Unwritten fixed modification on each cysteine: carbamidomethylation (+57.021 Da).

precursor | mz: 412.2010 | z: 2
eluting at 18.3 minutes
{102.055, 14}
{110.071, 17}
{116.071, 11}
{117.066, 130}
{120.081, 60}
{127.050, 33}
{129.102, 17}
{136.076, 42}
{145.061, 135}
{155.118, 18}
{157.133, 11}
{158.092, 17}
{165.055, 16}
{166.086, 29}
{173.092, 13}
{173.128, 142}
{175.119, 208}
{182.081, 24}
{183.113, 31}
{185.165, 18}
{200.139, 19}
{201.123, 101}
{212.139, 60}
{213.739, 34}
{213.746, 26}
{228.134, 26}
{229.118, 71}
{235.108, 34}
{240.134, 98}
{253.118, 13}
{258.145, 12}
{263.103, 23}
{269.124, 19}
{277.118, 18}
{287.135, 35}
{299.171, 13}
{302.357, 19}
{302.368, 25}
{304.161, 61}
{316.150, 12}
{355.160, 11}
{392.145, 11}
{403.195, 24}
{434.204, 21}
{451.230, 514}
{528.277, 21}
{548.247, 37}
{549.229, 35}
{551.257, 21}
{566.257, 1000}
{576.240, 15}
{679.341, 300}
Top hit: GSLDFER
Probability correct: 99%
Precursor error: +0.3 ppm
Intensity explained: 86%
Backbone bonds with an ion: 5 of 6
Protein: Calmodulin-dependent glutamylase SidJ (sidJ, Q5ZTK6)
Position in protein: 421-427
Taxon: Legionella pneumophila
Neutral mass: 822.387 Da
Order not shown by the fragments: G1-S2
Annotation: 102.055 is E immonium | 117.066 is a2 | 120.081 is F immonium | 127.050 is b2-H2O | 145.061 is b2 | 158.092 is y1-NH3 | 173.128 is internal-SL-CO | 175.119 is y1 | 183.113 is internal-SL-H2O | 201.123 is internal-SL | 229.118 is internal-LD | 235.108 is internal-DF-CO | 240.134 is b3-H2O | 258.145 is b3 | 263.103 is internal-DF | 277.118 is internal-FE | 287.135 is y2-NH3 | 304.161 is y2 | 316.150 is internal-SLD | 355.160 is b4-H2O | 392.145 is internal-DFE | 403.195 is p-H2O++ | 434.204 is y3-NH3 | 451.230 is y3 | 548.247 is y4-H2O | 549.229 is y4-NH3 | 566.257 is y4 | 679.341 is y5

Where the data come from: The sample was obtained from Legionella pneumophila. Protein cleavage by trypsin. Fragmentation by HCD; spectra measured on Q Exactive.